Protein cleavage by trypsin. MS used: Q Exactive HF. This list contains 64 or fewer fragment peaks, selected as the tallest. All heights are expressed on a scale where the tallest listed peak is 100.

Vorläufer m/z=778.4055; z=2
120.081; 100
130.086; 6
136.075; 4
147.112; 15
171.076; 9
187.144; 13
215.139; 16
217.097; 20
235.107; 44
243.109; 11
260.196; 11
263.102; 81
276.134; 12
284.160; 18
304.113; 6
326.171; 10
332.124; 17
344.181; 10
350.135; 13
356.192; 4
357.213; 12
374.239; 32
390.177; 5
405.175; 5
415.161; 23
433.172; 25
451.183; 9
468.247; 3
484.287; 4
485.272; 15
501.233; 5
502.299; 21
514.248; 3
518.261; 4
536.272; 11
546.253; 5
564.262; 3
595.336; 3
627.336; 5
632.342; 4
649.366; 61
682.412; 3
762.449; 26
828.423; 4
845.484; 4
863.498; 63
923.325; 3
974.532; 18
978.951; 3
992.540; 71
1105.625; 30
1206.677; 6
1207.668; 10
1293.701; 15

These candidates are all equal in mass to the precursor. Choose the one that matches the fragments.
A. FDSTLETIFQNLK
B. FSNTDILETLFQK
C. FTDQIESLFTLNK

A fits best. Looking at matched b and y ions, we get 15 for A, 3 for B and 2 for C.

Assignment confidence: 0.99
Matched peaks: immonium F 120.081 | y1-NH3 130.086 | y1 147.112 | internal TL-CO 187.144 | internal TL 215.139 | a2 235.107 | internal QN 243.109 | y2 260.196 | b2 263.102 | internal FQ 276.134 | internal DST 304.113 | internal TLE-H2O 326.171 | b3-H2O 332.124 | internal TLE 344.181 | b3 350.135 | internal QNL 356.192 | y3-NH3 357.213 | y3 374.239 | internal FQN 390.177 | b4-H2O 433.172 | b4 451.183 | y4-H2O 484.287 | y4-NH3 485.272 | y4 502.299 | a5 536.272 | b5-H2O 546.253 | b5 564.262 | y5-NH3 632.342 | y5 649.366 | y6 762.449 | y7-H2O 845.484 | y7 863.498 | y8-H2O 974.532 | y8 992.540 | y9 1105.625 | y10 1206.677 | y11 1293.701